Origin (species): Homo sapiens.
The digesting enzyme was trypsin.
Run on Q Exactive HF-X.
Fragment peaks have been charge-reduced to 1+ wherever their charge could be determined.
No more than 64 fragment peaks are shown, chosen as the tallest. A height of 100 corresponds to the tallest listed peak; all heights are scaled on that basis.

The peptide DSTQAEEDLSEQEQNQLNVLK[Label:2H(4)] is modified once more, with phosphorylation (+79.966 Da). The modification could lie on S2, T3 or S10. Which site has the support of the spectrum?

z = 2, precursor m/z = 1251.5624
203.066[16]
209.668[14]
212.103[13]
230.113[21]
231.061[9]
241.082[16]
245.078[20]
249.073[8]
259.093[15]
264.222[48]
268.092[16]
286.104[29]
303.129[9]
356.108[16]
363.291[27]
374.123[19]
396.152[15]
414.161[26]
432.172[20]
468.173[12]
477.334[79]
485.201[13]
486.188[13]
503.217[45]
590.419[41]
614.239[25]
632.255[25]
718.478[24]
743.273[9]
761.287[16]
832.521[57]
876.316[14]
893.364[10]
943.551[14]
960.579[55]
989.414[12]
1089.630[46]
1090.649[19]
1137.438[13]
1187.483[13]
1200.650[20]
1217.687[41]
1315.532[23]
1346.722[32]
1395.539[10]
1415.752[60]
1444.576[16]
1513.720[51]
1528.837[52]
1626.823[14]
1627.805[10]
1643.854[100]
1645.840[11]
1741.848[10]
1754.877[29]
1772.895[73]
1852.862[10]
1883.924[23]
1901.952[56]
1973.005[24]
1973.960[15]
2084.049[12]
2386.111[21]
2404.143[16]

The site is S10: DSTQAEEDLS[Phospho]EQEQNQLNVLK[Label:2H(4)]. The fragment evidence, b5 at 503.217, b6 at 632.255 and y12 at 1513.720, agrees with S10 but not with T3. A fit to b5 at 503.217, b6 at 632.255 and y12 at 1513.720 is obtained with S10 and not with S2.

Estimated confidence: 0.99
Peak labels:
ion	m/z
y2	264.222
y3	363.291
y4	477.334
y5	590.419
y6	718.478
y7	832.521
y8	960.579
y9	1089.630
y10	1217.687
y11	1346.722
y12	1513.720
y13	1626.823
y14	1741.848
b2	203.066
b4	432.172
b5	503.217
b6	632.255
b7	761.287
b8	876.316
b9	989.414
y8-17	943.551
y10-17	1200.650
y12-98	1415.752
y13-98	1528.837
y14-98	1643.854
y15-98	1772.895
y15-18	1852.862
y16-98	1901.952
y17-98	1973.005
b3-18	286.104
b4-18	414.161
b5-18	485.201
b5-17	486.188
b6-18	614.239
b11-98	1187.483
b12-98	1315.532
b13-98	1444.576
internal TQ-18	212.103
internal TQ	230.113
internal EE-18	241.082
internal ED	245.078
internal EE	259.093
internal EED-18	356.108
internal EED	374.123